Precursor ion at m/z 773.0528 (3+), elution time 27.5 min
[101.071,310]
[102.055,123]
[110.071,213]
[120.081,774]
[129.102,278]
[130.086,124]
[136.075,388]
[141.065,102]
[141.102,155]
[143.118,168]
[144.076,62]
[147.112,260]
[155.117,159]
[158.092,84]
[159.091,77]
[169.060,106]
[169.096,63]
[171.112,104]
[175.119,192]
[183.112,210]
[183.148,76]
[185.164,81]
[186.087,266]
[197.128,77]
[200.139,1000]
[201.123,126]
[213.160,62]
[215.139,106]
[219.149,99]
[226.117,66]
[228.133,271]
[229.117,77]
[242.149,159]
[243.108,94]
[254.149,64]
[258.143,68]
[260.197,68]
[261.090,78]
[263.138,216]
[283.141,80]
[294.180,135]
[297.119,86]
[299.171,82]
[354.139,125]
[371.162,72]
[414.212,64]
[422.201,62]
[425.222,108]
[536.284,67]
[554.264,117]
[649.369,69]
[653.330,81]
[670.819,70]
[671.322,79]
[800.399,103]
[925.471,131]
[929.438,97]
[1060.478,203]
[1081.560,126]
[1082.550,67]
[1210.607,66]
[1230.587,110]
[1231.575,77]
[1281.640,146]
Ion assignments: 147.112 -> y1; 260.197 -> y2; 299.171 -> y5 2+; 925.471 -> y8; 1081.560 -> y10; 1210.607 -> y11; 1281.640 -> y12; 228.133 -> b2; 129.102 -> y1-H2O; 130.086 -> y1-NH3; 200.139 -> a2; 101.071 -> imm. Q; 102.055 -> imm. E; 110.071 -> imm. H; 120.081 -> imm. F
Best hit: NIGGSVFDFVAEGVAEQAEHLK (0.90)
Mods: none | Formula: C103H157N27O34 | Monoisotopic mass: 2316.1386 Da | Precursor mass error: -0.9 ppm | Intensity explained: 42% | Stretches of unproven order: N1-I2, G3-V10, G13-V14, A15-Q17, A18-H20

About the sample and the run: Digested with trypsin. Note that the data were acquired on Q Exactive HF with HCD fragmentation.